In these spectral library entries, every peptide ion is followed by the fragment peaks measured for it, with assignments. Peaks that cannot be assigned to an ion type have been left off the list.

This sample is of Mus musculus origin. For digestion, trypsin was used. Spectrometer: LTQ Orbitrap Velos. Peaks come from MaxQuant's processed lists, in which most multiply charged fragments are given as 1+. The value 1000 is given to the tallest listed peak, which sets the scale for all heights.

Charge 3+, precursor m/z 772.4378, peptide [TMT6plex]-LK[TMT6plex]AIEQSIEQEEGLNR
175.119;27 [y1] 230.171;22 [whole tag]
386.280;22 [b3++] 459.268;26 [y4]
588.311;23 [y5] 662.422;17 [b8-H2O++]
717.359;19 [y6] 845.414;31 [y7]
884.635;30 [b4] 974.457;66 [y8]
1013.681;47 [b5] 1087.543;26 [y9]
1141.739;41 [b6] 1174.578;34 [y10]
1228.769;65 [b7] 1302.636;28 [y11]
1341.851;27 [b8] 1431.678;29 [y12]
1470.896;42 [b9] 1598.959;19 [b10]
1727.999;22 [b11] 1914.058;13 [b13]
2315.305;1000 [precursor]
Chance of being right: 99%

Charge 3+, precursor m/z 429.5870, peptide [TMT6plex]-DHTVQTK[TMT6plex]
101.071;150 [Q immonium] 110.072;150 [H immonium]
173.129;134 [int(TV-CO)] 201.123;24 [int(TV)]
230.171;186 [whole tag] 239.166;43 [y2++]
341.691;41 [b4++] 345.198;153 [b1]
376.277;485 [y1] 454.263;221 [a2]
477.324;809 [y2] 482.258;818 [b2]
555.310;162 [a3] 565.295;504 [b3-H2O]
583.306;723 [b3] 587.373;188 [y3-H2O]
588.358;356 [y3-NH3] 605.384;1000 [y3]
654.377;36 [a4] 664.363;67 [b4-H2O]
682.375;145 [b4] 704.450;172 [y4]
810.434;52 [b5] 1286.747;57 [precursor]
Chance of being right: 99%

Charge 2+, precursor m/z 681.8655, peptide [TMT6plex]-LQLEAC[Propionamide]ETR
102.055;74 [E immonium] 112.087;45 [R-NH3 immonium]
158.093;81 [y1-NH3] 175.120;266 [y1]
230.171;1000 [whole tag] 259.140;91 [y2-NH3]
276.168;387 [y2] 315.260;168 [a1]
343.255;189 [b1] 443.322;30 [a2]
471.314;208 [b2] 584.400;104 [b3]
650.295;180 [y5] 713.442;252 [b4]
779.335;77 [y6] 784.480;214 [b5]
892.422;112 [y7] 930.532;66 [a6]
958.530;95 [b6] 1003.451;47 [y8-NH3]
1020.481;179 [y8] 1087.565;47 [b7]
Chance of being right: 99%

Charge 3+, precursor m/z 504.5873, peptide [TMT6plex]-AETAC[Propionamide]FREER
112.087;25 [R-NH3 immonium] 120.081;66 [F immonium]
158.093;11 [y1-NH3] 175.120;113 [y1]
230.171;39 [whole tag] 301.209;20 [b1]
304.163;94 [y2] 430.251;48 [b2]
433.202;29 [y3] 513.283;12 [b3-H2O]
531.297;60 [b3] 540.278;25 [b7++]
572.280;41 [y4-NH3] 602.338;105 [b4]
719.350;78 [y5-NH3] 776.383;24 [b5]
893.399;66 [y6-NH3] 964.430;18 [y7-NH3]
1082.511;31 [y8] 1180.601;39 [a8]
1208.598;53 [b8] 1211.547;16 [y9]
1337.632;58 [b9] 1511.753;1000 [precursor]
Chance of being right: 99%